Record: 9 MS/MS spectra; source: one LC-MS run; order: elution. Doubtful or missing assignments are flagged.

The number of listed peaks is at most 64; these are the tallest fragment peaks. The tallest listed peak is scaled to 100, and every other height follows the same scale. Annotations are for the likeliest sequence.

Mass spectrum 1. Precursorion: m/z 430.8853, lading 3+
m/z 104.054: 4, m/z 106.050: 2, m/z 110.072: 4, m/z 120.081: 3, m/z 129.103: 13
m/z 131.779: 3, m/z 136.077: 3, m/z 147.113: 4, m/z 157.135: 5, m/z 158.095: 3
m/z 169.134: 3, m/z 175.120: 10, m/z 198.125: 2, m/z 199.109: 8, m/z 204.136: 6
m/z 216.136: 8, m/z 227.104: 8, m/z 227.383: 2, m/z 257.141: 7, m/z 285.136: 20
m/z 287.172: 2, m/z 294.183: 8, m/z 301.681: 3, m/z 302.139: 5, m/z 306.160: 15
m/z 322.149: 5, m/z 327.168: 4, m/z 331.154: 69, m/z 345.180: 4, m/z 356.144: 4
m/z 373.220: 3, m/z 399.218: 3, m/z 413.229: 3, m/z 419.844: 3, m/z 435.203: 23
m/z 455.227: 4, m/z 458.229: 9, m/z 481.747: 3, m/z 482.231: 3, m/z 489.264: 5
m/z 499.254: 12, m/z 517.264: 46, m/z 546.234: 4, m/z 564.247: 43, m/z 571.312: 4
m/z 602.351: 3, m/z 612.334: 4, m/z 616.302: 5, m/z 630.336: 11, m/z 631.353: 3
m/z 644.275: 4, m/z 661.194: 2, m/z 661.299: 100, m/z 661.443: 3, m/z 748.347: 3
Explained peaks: none made
Best hit: not identified

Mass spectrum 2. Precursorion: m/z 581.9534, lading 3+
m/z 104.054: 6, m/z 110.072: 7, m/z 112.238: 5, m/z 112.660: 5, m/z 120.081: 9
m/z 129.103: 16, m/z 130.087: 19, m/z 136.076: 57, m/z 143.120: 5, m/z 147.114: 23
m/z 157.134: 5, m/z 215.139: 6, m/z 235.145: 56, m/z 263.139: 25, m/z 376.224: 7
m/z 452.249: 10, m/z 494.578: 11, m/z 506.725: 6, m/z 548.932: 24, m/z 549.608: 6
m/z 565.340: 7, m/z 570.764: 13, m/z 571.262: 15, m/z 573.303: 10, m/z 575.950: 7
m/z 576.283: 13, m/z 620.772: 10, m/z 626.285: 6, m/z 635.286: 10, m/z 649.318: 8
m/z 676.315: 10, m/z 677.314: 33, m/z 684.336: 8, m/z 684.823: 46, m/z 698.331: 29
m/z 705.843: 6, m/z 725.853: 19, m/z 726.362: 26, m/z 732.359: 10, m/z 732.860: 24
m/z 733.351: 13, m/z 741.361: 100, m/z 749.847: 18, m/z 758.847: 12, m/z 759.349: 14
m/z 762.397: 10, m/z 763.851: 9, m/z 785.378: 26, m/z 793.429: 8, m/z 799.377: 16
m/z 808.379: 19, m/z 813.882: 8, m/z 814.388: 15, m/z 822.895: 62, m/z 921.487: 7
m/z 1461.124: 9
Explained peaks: y1+ = 147.114 | y12++ = 635.286 | y13++ = 684.823 | y14++ = 741.361 | y14+++ = 494.578 | y15++ = 822.895 | y15+++ = 548.932 | b2+ = 263.139 | b3+ = 376.224 | b13++ = 698.331 | b14++ = 763.851 | b15++ = 799.377 | y1-H2O+ = 129.103 | y1-NH3+ = 130.087 | y12-H2O++ = 626.285 | y13-NH3++ = 676.315 | y14-H2O++ = 732.359 | y15-H2O++ = 813.882 | y15-NH3++ = 814.388 | a2+ = 235.145 | precursor-H2O+++ = 575.950 | precursor-NH3+++ = 576.283 | Imm-M = 104.054 | Imm-Y = 136.076
Best hit: VYLVEKNPSVGGNMAK with a calcium ion in place of two protons (+37.947 Da); the site is not settled
Chance of being right: 40%

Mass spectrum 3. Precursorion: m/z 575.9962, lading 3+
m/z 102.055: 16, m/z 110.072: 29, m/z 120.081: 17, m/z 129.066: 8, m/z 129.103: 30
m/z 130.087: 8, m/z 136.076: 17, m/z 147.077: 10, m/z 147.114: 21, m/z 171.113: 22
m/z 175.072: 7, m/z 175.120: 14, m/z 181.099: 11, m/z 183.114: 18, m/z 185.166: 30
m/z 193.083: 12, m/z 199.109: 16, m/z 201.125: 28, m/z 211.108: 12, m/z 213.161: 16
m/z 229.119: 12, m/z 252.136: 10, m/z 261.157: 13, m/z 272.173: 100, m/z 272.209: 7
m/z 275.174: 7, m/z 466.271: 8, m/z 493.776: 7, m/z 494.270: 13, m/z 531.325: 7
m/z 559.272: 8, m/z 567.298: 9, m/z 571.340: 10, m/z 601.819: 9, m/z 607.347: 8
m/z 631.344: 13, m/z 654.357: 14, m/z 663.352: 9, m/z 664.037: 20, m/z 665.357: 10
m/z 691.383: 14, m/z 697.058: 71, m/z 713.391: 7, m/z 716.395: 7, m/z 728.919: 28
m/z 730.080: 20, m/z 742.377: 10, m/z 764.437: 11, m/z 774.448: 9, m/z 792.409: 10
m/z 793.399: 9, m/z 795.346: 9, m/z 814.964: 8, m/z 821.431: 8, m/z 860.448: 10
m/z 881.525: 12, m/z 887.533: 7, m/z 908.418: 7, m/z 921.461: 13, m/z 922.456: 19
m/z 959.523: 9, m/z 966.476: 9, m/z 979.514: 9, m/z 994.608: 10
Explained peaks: y1+ = 147.114 | y2+ = 275.174 | y8+ = 881.525 | y9+ = 994.608 | y13++ = 728.919 | y14++ = 764.437 | y15++ = 814.964 | b2+ = 199.109 | y1-H2O+ = 129.103 | y1-NH3+ = 130.087 | b2-H2O+ = 181.099 | b3-H2O+ = 252.136 | a2+ = 171.113 | Imm-H = 110.072
Best hit: PTAPDIHLGHTVVLQK
Chance of being right: 90%
PTMs: none
Monoisotopic mass: 1724.9574 Da
Precursor error: +5.4 ppm
Explained intensity: 23%
Bond coverage: 7 of 15

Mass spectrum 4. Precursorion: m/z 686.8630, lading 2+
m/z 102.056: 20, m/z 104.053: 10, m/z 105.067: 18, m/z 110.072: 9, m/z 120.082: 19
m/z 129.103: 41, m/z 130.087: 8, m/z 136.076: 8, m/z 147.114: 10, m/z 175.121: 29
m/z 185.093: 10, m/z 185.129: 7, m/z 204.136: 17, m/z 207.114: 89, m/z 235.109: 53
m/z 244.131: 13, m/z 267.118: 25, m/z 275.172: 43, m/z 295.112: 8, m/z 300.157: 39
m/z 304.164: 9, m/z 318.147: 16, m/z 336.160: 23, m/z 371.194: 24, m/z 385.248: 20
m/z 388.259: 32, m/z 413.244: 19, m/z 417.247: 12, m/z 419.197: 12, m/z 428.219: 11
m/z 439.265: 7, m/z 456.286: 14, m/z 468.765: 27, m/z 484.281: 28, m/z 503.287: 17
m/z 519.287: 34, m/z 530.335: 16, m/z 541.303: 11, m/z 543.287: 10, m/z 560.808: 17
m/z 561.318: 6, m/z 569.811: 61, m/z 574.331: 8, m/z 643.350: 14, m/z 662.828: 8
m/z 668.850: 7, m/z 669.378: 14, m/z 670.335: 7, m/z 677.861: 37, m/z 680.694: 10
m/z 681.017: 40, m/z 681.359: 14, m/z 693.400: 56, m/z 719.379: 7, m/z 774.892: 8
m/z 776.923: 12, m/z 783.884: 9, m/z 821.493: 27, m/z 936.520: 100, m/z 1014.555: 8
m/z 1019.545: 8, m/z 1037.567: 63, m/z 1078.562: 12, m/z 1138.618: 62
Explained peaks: y1+ = 175.121 | y2+ = 304.164 | y3+ = 417.247 | y4+ = 530.335 | y5+ = 693.400 | y6+ = 821.493 | y7+ = 936.520 | y7++ = 468.765 | y8+ = 1037.567 | y8++ = 519.287 | y9+ = 1138.618 | y9++ = 569.811 | y10++ = 643.350 | b2+ = 235.109 | b3+ = 336.160 | y8-H2O+ = 1019.545 | y9-H2O++ = 560.808 | b3-H2O+ = 318.147 | b4-H2O+ = 419.197 | a2+ = 207.114 | precursor-H2O++ = 677.861 | int N[Deamidated]K = 244.131 | Imm-E = 102.056 | Imm-F = 120.082 | Imm-Y = 136.076
Best hit: SFTTN[Deamidated]KYLLER
Chance of being right: 99%
PTMs: deamidation on N5
Monoisotopic mass: 1371.7034 Da
Precursor error: +5.8 ppm
Explained intensity: 58%
Bond coverage: 10 of 10

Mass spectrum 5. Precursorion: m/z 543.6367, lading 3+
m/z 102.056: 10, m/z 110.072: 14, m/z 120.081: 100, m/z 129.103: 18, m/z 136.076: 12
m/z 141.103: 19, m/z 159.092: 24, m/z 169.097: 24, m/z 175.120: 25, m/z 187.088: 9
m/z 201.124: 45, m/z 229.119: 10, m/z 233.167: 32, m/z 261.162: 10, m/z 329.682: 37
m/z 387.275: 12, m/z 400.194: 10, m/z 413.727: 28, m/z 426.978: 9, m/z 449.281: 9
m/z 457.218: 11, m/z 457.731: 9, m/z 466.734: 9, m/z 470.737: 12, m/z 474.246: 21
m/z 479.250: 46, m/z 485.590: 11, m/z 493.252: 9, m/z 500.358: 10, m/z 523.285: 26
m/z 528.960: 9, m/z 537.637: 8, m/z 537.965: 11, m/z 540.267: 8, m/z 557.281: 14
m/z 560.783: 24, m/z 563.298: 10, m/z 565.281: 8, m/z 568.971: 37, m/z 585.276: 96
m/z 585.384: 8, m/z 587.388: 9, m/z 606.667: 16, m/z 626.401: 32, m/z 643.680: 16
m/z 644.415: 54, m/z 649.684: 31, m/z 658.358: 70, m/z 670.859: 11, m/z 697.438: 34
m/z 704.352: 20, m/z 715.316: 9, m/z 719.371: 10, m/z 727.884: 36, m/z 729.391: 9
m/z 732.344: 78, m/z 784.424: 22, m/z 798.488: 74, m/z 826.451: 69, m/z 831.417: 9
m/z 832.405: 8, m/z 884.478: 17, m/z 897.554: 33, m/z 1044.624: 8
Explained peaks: y1+ = 175.120 | y3+ = 387.275 | y4+ = 500.358 | y5+ = 587.388 | y6+ = 644.415 | y8+ = 798.488 | y9+ = 897.554 | y9++ = 449.281 | y10+ = 1044.624 | b3+ = 400.194 | b4+ = 457.218 | b5+ = 585.276 | b6+ = 732.344 | b7+ = 831.417 | b8++ = 457.731 | b9++ = 493.252 | b11++ = 565.281 | b14++ = 727.884 | y6-H2O+ = 626.401 | y7-H2O+ = 697.438 | b6-NH3+ = 715.316 | b14-NH3++ = 719.371 | a5+ = 557.281 | a6+ = 704.352 | precursor-H2O+++ = 537.637 | precursor-NH3+++ = 537.965 | int SI = 201.124 | Imm-F = 120.081
Best hit: RQDGQFVT[Dehydrated]AGSILVR
Chance of being right: 50%
Other contenders: RQDGQFVTAGS[Dehydrated]ILVR, 5%

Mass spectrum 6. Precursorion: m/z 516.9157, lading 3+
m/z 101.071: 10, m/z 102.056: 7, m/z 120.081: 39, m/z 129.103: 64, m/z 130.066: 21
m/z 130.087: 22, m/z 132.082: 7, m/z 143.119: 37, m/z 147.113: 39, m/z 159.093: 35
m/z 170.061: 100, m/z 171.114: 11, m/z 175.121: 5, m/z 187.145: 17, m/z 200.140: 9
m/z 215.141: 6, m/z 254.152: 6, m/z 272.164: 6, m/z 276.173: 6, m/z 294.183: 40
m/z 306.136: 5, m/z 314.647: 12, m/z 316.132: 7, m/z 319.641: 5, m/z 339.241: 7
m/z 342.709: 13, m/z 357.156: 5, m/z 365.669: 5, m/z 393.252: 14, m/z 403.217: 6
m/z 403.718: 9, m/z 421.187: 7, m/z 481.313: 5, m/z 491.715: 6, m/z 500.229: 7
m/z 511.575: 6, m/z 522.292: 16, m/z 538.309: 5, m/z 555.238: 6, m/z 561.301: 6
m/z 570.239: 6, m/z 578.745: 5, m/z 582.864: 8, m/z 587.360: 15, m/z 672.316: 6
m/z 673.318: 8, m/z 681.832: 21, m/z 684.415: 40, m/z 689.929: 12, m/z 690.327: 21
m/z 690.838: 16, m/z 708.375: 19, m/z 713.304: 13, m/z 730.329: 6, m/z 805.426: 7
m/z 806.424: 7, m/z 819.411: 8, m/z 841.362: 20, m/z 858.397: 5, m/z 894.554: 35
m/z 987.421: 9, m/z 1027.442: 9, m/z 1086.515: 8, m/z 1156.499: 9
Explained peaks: none made
Best hit: none found

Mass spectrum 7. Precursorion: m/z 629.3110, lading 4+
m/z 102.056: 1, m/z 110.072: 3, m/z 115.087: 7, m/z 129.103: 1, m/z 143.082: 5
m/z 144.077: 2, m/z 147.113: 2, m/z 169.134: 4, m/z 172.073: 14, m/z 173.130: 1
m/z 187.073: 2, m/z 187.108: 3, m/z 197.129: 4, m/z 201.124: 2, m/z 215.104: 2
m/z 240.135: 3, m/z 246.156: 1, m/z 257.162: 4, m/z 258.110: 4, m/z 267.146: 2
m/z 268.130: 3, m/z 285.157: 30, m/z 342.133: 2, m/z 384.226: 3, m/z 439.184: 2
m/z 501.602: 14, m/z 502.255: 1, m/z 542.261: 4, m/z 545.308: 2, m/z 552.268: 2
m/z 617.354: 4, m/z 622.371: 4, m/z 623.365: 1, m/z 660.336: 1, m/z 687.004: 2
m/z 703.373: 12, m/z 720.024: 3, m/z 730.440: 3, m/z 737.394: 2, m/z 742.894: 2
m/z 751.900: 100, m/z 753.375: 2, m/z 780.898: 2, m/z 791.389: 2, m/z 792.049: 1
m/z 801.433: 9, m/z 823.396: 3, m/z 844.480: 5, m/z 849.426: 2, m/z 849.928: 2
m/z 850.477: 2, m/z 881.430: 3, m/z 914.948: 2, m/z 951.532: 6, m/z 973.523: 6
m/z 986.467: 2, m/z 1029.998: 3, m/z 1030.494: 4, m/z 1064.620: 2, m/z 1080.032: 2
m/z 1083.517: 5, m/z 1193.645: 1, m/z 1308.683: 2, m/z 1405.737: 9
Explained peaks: y2+ = 246.156 | y5+ = 545.308 | y6+ = 660.336 | y7+ = 823.396 | y8+ = 986.467 | y9+ = 1083.517 | y9++ = 542.261 | y13++ = 780.898 | y14++ = 849.426 | y15++ = 914.948 | y17++ = 1029.998 | y17+++ = 687.004 | y18+++ = 720.024 | y20+++ = 791.389 | b2+ = 143.082 | b3+ = 258.110 | a2+ = 115.087 | Imm-E = 102.056 | Imm-H = 110.072 | y14++ 13C = 849.928 | y17++ 13C = 1030.494
Best hit: AADVVTEMHLINHPYYDGVE[Methyl]AR
Chance of being right: 80%
Other contenders: AADVVTEMHLINHPYYD[Methyl]GVEAR, 5%

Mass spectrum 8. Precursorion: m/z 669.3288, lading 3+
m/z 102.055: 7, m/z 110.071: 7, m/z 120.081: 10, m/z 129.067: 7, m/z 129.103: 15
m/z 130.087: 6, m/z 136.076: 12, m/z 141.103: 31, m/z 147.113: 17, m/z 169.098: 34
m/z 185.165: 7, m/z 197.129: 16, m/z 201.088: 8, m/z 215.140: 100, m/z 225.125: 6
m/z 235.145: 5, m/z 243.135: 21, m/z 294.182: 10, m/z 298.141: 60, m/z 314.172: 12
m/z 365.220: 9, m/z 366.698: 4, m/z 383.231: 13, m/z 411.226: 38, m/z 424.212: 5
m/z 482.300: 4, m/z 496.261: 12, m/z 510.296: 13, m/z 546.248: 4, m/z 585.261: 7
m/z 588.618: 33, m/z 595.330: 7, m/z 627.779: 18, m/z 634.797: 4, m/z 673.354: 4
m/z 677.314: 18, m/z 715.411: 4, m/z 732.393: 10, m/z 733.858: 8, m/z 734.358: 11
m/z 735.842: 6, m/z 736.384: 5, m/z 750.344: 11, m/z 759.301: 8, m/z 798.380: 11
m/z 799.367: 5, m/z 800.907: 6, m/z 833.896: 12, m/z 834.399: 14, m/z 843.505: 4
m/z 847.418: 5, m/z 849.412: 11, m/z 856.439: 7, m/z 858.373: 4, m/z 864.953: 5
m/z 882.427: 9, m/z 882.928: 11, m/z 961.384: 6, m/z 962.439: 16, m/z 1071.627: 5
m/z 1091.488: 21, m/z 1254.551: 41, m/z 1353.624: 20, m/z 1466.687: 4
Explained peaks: y1+ = 147.113 | y2+ = 294.182 | y3+ = 365.220 | y4+ = 496.261 | y5+ = 595.330 | y6+ = 732.393 | y6++ = 366.698 | y7+ = 847.418 | y7++ = 424.212 | y8+ = 962.439 | y9+ = 1091.488 | y9++ = 546.248 | y10+ = 1254.551 | y10++ = 627.779 | y11+ = 1353.624 | y11++ = 677.314 | y12++ = 733.858 | y13++ = 798.380 | y14++ = 833.896 | y15++ = 882.427 | y15+++ = 588.618 | b2+ = 243.135 | b4+ = 411.226 | y1-H2O+ = 129.103 | y1-NH3+ = 130.087 | b2-H2O+ = 225.125 | a1+ = 102.055 | a2+ = 215.140 | a4+ = 383.231 | int PA-CO = 141.103 | int PA = 169.098 | int AE = 201.088 | int PAE = 298.141 | int AEI = 314.172 | int PAEIV = 510.296 | int PAEIVY = 673.354 | Imm-H = 110.071 | Imm-F = 120.081 | Imm-Y = 136.076 | y12++ 13C = 734.358 | y14++ 13C = 834.399 | y15++ 13C = 882.928
Best hit: EIPAEIVYEDDHVMAFK
Chance of being right: 75%

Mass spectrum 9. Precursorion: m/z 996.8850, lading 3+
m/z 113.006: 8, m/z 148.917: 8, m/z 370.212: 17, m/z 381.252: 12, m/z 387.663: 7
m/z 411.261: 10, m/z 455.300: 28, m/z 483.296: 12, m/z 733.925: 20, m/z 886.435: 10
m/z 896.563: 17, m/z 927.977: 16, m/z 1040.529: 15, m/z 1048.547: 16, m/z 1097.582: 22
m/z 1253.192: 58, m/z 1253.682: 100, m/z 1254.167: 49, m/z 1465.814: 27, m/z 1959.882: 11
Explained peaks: y8+ = 896.563 | y13+ = 1465.814 | y20++ = 1097.582 | y23++ = 1253.192 | b5+ = 370.212 | b6+ = 483.296 | a6+ = 455.300 | int LGLP = 381.252 | int PTIV = 411.261
Best hit: AAGLGLPTIVLQSGEDPHYTAPVLADIIR selected as M+1
Chance of being right: 60%

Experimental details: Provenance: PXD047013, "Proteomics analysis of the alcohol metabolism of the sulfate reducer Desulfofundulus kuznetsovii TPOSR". The sample was obtained from Desulfofundulus sp. TPOSR. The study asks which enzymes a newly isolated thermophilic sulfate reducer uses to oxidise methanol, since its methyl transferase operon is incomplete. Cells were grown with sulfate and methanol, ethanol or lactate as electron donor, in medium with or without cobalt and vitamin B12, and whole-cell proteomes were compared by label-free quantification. Sample conditions: strain: TPOSR (DSM 110707); genome: GCF_011393055.1; material: cells; treatment: lactate (20 mM) as electron donor; time: mid-exponential phase. Proteins were cut into peptides with trypsin. Peptides were fragmented with HCD and the spectra were recorded on Orbitrap Exploris 480.